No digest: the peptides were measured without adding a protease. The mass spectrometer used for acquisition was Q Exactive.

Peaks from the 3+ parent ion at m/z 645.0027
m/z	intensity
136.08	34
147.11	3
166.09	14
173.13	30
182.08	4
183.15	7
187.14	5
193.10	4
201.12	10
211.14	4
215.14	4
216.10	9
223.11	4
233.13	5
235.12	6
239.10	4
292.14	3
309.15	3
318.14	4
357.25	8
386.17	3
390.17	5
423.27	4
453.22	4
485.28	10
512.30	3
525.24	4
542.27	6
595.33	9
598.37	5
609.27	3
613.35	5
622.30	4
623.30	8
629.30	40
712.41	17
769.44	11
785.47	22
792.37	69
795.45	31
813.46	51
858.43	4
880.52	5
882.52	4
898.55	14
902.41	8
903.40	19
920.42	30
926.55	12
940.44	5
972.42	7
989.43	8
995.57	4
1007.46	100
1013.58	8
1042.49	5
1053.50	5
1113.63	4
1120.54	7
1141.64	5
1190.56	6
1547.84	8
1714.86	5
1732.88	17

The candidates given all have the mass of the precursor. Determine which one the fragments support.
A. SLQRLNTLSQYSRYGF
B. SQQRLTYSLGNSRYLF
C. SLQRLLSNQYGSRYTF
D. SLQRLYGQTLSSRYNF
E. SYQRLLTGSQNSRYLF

A, i.e. SLQRLNTLSQYSRYGF.

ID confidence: near certain, 99%
Annotation:
- immonium Y, 136.08
- y1, 166.09
- a2, 173.13
- internal TL-CO, 187.14
- b2, 201.12
- internal TL, 215.14
- internal NT, 216.10
- y2, 223.11
- y3, 386.17
- b4, 485.28
- internal QRLN, 512.30
- y4-NH3, 525.24
- y4, 542.27
- b5, 598.37
- y5, 629.30
- b6, 712.41
- a7, 785.47
- y6, 792.37
- b7-H2O, 795.45
- b7, 813.46
- y14-NH3(2+), 858.43
- a8, 898.55
- y7-H2O, 902.41
- y7-NH3, 903.40
- y7, 920.42
- b8, 926.55
- y8-H2O, 989.43
- b9-H2O, 995.57
- y8, 1007.46
- b9, 1013.58
- y9, 1120.54
- b10, 1141.64
- b13, 1547.84
- y14-H2O, 1714.86
- y14, 1732.88